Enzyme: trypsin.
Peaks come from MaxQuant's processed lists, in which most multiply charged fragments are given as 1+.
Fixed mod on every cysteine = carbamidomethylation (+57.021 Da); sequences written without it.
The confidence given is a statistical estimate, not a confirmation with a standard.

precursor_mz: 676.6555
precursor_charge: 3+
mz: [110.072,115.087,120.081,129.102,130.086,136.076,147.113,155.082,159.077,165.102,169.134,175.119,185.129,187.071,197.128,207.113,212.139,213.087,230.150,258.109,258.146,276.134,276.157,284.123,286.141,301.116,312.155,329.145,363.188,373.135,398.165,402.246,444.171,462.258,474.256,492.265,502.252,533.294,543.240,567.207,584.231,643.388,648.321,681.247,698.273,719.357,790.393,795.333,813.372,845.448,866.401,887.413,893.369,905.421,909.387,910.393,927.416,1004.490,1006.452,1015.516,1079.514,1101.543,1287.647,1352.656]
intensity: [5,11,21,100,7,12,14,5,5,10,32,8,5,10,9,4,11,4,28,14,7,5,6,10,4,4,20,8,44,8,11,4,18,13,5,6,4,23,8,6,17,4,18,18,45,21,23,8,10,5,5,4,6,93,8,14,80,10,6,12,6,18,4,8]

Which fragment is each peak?
y1 at 147.113 | y2 at 276.157 | y3 at 363.188 | y4 at 462.258 | y5 at 533.294 | y6 at 648.321 | y7 at 719.357 | y8 at 790.393 | y9 at 905.421 | y10 at 1004.490 | y11 at 1101.543 | b2 at 230.150 | b8 at 813.372 | b9 at 927.416 | y1-H2O at 129.102 | y1-NH3 at 130.086 | y2-H2O at 258.146 | y9-H2O at 887.413 | b2-H2O at 212.139 | b9-NH3 at 910.393 | b10-H2O at 1006.452 | internal PG at 155.082 | internal GE-CO at 159.077 | internal PV-CO at 169.134 | internal GE at 187.071 | internal PV at 197.128 | internal DAA at 258.109 | internal PGE at 284.123 | internal VDA at 286.141 | internal GEN at 301.116 | internal PVD at 312.155 | internal AADA at 329.145 | internal DAAD at 373.135 | internal PGEN at 398.165 | internal PGENGE at 584.231

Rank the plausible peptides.
TKPGENGENPVDAADAVSEK
Est. probability: 99%
Other possibilities: none

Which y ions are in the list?
y1, y2, y3, y4, y5, y6, y7, y8, y9, y10 and y11.